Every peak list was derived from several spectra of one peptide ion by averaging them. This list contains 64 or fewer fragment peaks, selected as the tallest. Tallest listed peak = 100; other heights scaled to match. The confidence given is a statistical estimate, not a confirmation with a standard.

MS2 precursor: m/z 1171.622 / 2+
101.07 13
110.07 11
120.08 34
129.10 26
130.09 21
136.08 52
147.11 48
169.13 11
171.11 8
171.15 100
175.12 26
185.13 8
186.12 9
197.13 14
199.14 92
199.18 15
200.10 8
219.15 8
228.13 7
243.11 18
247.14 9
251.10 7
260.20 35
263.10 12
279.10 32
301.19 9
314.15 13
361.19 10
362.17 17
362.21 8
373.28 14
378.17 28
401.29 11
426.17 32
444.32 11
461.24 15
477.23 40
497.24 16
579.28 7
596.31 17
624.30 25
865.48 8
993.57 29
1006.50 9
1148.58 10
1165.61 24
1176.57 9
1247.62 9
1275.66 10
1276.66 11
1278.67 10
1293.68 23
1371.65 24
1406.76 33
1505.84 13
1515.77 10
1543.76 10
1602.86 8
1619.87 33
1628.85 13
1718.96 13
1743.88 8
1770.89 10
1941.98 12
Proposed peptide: VVYDFVNVIQGDATLNQALIK and a sodium ion in place of a proton (+21.982 Da), position not fixed by the fragments, 99%
Source protein: Septum site-determining protein MinD (minD, P0AEZ3)
Location: 56-76
Protein's organism: Escherichia coli
Ions assigned: 101.07 Q immonium; 120.08 F immonium; 129.10 y1-H2O; 130.09 y1-NH3; 136.08 Y immonium; 147.11 y1; 171.15 a2; 185.13 int. AL; 199.14 b2; 200.10 int. QA; 219.15 int. FV-CO; 228.13 int. LN; 243.11 int. NQ; 247.14 int. FV; 251.10 int. YD-CO; 260.20 y2; 263.10 int. DF; 279.10 int. YD; 314.15 int. NQA; 361.19 int. FVN; 362.17 int. DFV; 362.21 b3; 373.28 y3; 378.17 int. VYD; 426.17 int. YDF; 444.32 y4; 477.23 b4; 596.31 a5; 624.30 b5; 1165.61 y11; 1275.66 y12-H2O; 1276.66 y12-NH3; 1293.68 y12; 1371.65 b12; 1406.76 y13; 1505.84 y14; 1515.77 a14; 1543.76 b14; 1602.86 y15-NH3; 1619.87 y15; 1770.89 b16

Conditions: Source species: Escherichia coli. Ions fragmented via HCD.